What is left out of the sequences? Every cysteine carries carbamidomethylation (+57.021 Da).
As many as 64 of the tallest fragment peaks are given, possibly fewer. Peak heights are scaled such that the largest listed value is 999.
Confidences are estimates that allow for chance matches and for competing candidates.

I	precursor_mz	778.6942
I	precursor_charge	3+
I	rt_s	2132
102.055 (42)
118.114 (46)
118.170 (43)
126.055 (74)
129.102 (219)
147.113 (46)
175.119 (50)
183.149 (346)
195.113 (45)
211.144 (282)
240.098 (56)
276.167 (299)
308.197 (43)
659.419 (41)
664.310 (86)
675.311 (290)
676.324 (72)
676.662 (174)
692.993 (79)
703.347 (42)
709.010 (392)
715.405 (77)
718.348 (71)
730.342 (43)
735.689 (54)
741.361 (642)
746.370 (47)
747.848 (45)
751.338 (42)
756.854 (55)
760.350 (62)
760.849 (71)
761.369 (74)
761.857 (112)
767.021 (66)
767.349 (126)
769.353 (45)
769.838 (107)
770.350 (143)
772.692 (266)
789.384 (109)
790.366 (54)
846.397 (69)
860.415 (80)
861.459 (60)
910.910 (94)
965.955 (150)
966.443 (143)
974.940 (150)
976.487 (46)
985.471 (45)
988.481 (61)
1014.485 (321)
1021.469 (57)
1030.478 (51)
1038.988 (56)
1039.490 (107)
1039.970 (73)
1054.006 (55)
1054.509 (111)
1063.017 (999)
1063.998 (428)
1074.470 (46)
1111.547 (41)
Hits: none found

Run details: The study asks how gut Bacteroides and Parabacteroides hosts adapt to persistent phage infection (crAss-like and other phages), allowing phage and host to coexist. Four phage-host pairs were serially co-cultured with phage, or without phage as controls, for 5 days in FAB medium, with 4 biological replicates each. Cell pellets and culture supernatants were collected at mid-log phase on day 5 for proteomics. Digestion enzyme: trypsin. MS instrument: Orbitrap Exploris 480 | fragmentation: HCD.